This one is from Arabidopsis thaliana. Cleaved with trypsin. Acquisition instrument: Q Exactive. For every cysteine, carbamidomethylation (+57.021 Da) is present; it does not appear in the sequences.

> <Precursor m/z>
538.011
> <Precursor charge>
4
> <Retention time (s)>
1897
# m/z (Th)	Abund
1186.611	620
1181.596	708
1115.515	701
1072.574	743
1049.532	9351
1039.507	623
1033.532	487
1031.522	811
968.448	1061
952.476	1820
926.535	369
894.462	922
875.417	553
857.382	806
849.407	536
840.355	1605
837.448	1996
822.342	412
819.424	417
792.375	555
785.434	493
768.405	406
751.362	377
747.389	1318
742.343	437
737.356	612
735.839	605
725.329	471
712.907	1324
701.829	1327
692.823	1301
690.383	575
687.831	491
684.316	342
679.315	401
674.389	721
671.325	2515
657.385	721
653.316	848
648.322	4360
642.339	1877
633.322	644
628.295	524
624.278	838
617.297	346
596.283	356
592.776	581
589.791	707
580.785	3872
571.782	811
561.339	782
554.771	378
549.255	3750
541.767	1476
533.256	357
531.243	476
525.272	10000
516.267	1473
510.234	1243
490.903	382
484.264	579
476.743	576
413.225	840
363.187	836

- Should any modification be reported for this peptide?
  Modified: yes (oxidation to kynurenine on W11).

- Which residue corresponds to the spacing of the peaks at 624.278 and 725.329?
  Taking the difference yields 101.051, in agreement with threonine (T), residue mass 101.048.

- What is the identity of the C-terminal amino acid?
  Lysine, written K.

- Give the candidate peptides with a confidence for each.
  ASDHVNTDKPW(kyn)FVVDATDK, 90%

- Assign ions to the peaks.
  m/z 363.187: y(3)
m/z 510.234: b(5)
m/z 531.243: y(5)-H2O
m/z 533.256: b(10)++
m/z 549.255: y(5)
m/z 596.283: b(16)+++
m/z 624.278: b(6)
m/z 628.295: b(11)++
m/z 648.322: y(6)
m/z 692.823: b(12)-H2O++
m/z 701.829: b(12)++
m/z 725.329: b(7)
m/z 747.389: y(7)
m/z 751.362: b(13)++
m/z 792.375: b(14)-NH3++
m/z 822.342: b(8)-H2O
m/z 840.355: b(8)
m/z 849.407: b(15)-H2O++
m/z 894.462: y(8)
m/z 968.448: b(9)
m/z 1039.507: y(18)++
m/z 1181.596: y(10)

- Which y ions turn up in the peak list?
  y3, y5, y6, y7, y8, y10 and y18.

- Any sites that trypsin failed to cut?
  None.

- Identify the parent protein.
  Large ribosomal subunit protein uL13c (RPL13, Q9SYL9), residues 95 to 113.

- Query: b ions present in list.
  b5, b6, b7, b8, b9, b10, b11, b12, b13 and b16.